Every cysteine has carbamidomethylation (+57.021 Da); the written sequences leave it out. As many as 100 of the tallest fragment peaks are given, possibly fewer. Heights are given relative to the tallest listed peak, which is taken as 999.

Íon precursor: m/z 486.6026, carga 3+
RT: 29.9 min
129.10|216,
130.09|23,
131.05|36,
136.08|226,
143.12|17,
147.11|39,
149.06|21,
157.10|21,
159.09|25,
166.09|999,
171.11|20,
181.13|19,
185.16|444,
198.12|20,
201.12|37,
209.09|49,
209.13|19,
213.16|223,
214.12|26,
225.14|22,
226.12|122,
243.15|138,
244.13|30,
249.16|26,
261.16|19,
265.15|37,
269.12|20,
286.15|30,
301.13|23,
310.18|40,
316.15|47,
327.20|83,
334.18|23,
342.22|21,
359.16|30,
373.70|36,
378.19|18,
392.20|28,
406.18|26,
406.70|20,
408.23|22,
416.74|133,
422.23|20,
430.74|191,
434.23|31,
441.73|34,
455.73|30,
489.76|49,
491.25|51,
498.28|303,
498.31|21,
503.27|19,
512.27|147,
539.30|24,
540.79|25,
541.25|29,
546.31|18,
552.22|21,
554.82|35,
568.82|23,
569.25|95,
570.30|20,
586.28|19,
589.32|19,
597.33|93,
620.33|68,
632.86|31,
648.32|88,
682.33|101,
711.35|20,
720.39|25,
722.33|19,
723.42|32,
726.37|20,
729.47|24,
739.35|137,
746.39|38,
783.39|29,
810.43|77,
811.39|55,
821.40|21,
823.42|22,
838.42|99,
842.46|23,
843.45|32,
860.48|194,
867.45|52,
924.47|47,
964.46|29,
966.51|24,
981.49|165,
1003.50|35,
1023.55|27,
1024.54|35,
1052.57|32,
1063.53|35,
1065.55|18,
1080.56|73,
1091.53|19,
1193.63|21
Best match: LVNKPGNHYIGVF
P(correct): 0.99
PTMs: none | Chemical formula: C69H104N18O17 | Monoisotopic mass: 1456.7827 Da | Share of listed intensity explained: 56% | Backbone bonds with an ion: 9 of 12 | Protein: Hypothetical lipoprotein (Fjoh_4072, A5FCI7) | Protein positions: 432-444 | Precursor neutral mass: 1456.786 Da | Stretches of unproven order: L1-V2, P5-N7
Matched peaks:
166.09: y1
185.16: a2
136.08: imm Y
213.16: b2
129.10: internal-GV-CO
860.48: b8
430.74: b8(2+)
512.27: b9(2+)
243.15: internal-NK
682.33: internal-PGNHYI
569.25: internal-PGNHY
597.33: b11(2+)
327.20: b3
310.18: b3-NH3
265.15: y2
1003.50: y9
1024.54: b9 13C
843.45: b8-NH3
723.42: b7
1023.55: b9
214.12: internal-VN
406.18: internal-PGNH
842.46: b8-H2O
568.82: b10(2+)
334.18: internal-YIG
301.13: internal-HY
157.10: internal-GV
342.22: internal-VNK
171.11: internal-IG
422.23: b8-NH3(2+)
269.12: internal-PGN
503.27: b9-H2O(2+)
143.12: internal-IG-CO

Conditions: Sample source (organism): Flavobacterium johnsoniae UW101. The sample: strain: UW101; extract: SDS-PAGE gel bands, trypsin digest. Digestion of the proteins employed trypsin. Measurements were performed with Orbitrap Fusion Lumos as the instrument.